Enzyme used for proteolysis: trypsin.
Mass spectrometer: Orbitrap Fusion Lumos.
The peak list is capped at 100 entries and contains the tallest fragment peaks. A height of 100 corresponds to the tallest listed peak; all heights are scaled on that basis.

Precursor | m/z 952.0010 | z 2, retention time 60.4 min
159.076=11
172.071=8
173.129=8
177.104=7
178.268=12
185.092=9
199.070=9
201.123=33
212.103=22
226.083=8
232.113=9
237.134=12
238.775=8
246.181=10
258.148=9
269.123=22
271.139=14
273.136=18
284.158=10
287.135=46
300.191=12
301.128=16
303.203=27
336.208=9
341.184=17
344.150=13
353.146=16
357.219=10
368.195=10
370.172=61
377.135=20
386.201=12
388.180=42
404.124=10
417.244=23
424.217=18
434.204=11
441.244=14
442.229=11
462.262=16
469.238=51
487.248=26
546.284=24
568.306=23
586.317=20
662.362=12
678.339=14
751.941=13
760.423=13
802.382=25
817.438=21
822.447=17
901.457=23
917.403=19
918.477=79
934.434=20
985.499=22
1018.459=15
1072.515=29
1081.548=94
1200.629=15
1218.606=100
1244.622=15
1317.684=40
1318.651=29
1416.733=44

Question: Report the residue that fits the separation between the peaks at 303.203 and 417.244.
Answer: Between the peaks lies a gap of 114.041, matching asparagine (N), for which the residue mass is 114.043.

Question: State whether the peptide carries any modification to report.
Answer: No.

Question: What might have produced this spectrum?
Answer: TGQTVVVHYTGTLENGVK [0.99]

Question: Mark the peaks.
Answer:
1218.61	y11
1081.55	y10
918.48	y9
370.17	b4-18
469.24	b5-18
287.14	b3
1416.73	y13
388.18	b4
1317.68	y12
201.12	int(TV)
303.20	y3
487.25	b5
546.28	y5
901.46	y9-17
417.24	y4
568.31	b6-18
269.12	b3-18
985.50	b9
817.44	y8
586.32	b6
273.14	int(HY-28)
822.45	b8
301.13	int(HY)
1244.62	b12
271.14	int(NGV)
760.42	y7
300.19	int(TVV)
386.20	int(GQTV)
237.13	int(VH)
159.08	b2
246.18	y2
173.13	int(TV-28)
172.07	int(NG)

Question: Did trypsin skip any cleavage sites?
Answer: Zero missed sites.

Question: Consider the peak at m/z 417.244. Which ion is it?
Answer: What appears at m/z 417.244 is y4, namely the last 4 residues (NGVK), charge 1+.

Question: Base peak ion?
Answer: m/z 1218.606 corresponds to y11, i.e. the last 11 residues (HYTGTLENGVK), charge 1+.